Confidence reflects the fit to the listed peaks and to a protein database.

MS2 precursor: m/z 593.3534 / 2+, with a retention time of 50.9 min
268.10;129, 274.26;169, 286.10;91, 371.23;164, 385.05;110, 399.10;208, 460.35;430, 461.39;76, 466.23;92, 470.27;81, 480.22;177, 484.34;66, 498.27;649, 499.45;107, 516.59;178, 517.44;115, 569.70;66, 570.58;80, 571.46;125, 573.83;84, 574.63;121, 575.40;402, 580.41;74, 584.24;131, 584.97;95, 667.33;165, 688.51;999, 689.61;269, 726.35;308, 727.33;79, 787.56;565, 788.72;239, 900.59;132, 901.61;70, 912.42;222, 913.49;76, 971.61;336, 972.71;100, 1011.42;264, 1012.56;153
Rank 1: ITALVVEWVR - 99%
Formula: C56H92N14O14 | Monoisotopic mass: 1184.6917 Da | Cleavages seen: 7 of 9 | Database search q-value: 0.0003 | Protein: Uncharacterized protein (Tb10.61.3130, Q388M0) | Position in protein: 246-255 | Species: Trypanosoma brucei
Peak assignments: 268.10: b3-H2O | 274.26: y2 | 286.10: b3 | 371.23: a4 | 399.10: b4 | 460.35: y3 | 461.39: y3 isotope | 480.22: b5-H2O | 498.27: b5 | 499.45: b5 isotope | 580.41: b6-NH3 | 584.24: parent-H2O^2+ | 688.51: y5 | 689.61: y5 isotope | 726.35: b7 | 727.33: b7 isotope | 787.56: y6 | 788.72: y6 isotope | 900.59: y7 | 901.61: y7 isotope | 912.42: b8 | 913.49: b8 isotope | 971.61: y8 | 972.71: y8 isotope | 1011.42: b9 | 1012.56: b9 isotope

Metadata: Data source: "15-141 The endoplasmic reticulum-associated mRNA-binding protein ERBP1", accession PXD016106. Source organism: Trypanosoma brucei. Digestion of the proteins employed trypsin. Spectra from LTQ Orbitrap, fragmentation method CID. Fragment tolerance: 0.5 m/z.